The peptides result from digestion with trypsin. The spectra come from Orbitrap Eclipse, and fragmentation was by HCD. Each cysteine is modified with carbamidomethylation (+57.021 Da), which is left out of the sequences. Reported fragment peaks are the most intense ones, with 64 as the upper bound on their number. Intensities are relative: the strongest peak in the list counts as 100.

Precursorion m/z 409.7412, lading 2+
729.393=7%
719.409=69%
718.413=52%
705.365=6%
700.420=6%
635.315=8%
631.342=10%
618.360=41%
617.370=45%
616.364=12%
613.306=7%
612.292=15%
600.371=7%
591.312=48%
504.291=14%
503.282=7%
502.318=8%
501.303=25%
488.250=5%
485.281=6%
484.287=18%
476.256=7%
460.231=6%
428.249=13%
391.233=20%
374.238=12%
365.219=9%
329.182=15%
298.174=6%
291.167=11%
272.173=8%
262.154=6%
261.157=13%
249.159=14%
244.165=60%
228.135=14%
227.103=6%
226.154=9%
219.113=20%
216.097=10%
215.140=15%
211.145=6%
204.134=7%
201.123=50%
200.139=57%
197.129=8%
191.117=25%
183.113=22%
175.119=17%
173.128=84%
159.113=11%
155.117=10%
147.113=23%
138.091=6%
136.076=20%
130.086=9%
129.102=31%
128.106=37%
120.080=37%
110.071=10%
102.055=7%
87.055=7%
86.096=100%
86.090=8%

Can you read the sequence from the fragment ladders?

The precursor has m/z 409.7412 and charge 2+, which gives a neutral mass of 817.468 Da.

The y series goes from the C-terminus, and its starting value is water plus a proton (19.018):
y1 147.113: +128.095 = K
y2 244.165: +97.052 = P
y3 391.233: +147.068 = F
y5 618.360: +227.127 = perhaps A + R, or L/I + N, or Q + V (order unknown)
y6 719.409: +101.049 = T
Subtracting the last y ion from MH+: 99.07 = V

The b series goes from the N-terminus, and its starting value is a proton (1.007):
b2 201.123: +200.116 = perhaps L/I + S, or T + V (order unknown)
b4 428.249: +227.126 = perhaps A + R, or L/I + N, or Q + V (order unknown)
Last b ion to MH+ minus water: 372.22 = an unassigned stretch

So far the sequence reads VT{227.126}FPK, with masses in place of the unread parts.

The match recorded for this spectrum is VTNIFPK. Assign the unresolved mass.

The gap of 227.126 is NI, calculated 227.127.
Peptide mass: 817.470 Da (calculated).

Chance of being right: 0.95
Ions assigned: 147.113 is y1, 244.165 is y2, 391.233 is y3, 618.360 is y5, 719.409 is y6, 201.123 is b2, 428.249 is b4, 129.102 is y1-18, 130.086 is y1-17, 226.154 is y2-18, 183.113 is b2-18, 173.128 is a2, 200.139 is int(NI-28), 216.097 is int(TN), 228.135 is int(NI), 329.182 is int(TNI), 86.096 is imm(L/I), 87.055 is imm(N), 120.080 is imm(F)